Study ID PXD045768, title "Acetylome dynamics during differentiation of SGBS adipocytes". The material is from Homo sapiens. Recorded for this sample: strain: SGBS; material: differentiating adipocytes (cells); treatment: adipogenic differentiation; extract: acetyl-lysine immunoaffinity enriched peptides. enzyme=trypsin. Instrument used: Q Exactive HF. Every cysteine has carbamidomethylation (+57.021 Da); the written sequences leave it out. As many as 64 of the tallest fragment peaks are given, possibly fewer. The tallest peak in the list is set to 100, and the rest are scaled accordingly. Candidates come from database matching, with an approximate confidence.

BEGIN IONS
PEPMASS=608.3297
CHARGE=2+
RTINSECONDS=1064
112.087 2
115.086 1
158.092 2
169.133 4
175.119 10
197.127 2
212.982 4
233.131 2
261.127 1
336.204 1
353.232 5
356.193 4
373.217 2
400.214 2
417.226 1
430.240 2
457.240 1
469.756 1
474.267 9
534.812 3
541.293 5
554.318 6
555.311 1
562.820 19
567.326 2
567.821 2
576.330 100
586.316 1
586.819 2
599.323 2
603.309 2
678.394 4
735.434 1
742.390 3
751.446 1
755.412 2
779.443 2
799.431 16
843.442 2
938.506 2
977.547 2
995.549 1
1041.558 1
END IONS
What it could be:
- VVQEREDALR at M+1 40%
- K(ac)CLIATGGTPR 15%
- something else 45%
Annotated peaks, assuming the first: 112.087 is immonium R-NH3, 158.092 is y1-NH3, 175.119 is y1, 457.240 is y4-NH3, 474.267 is y4, 599.323 is precursor-NH3^2+, 603.309 is y5, 742.390 is y6-NH3